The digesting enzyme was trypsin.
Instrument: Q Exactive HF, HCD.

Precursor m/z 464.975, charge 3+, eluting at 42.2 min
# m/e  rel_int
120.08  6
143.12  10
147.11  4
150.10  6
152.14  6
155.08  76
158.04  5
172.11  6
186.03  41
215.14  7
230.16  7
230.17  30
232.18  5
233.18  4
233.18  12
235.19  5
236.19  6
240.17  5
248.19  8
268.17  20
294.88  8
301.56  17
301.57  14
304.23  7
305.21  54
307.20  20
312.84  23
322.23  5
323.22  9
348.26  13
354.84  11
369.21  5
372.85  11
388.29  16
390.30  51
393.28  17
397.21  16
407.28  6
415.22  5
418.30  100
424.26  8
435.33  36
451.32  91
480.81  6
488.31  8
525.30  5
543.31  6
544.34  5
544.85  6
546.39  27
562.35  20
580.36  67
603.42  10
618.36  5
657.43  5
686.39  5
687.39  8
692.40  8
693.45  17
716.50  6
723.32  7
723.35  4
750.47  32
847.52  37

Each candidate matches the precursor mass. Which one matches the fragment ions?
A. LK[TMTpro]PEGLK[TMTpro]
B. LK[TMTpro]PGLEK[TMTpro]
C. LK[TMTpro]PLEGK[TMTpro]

B.

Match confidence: high, 98%
Peak labels: [(451.32, "y1"), (580.36, "y2"), (693.45, "y3"), (750.47, "y4"), (847.52, "y5"), (424.26, "y5^2"), (546.39, "b2"), (322.23, "b3^2"), (407.28, "b5^2"), (562.35, "y2-H2O"), (268.17, "int. PGL"), (397.21, "int. PGLE"), (305.21, "intact tag")]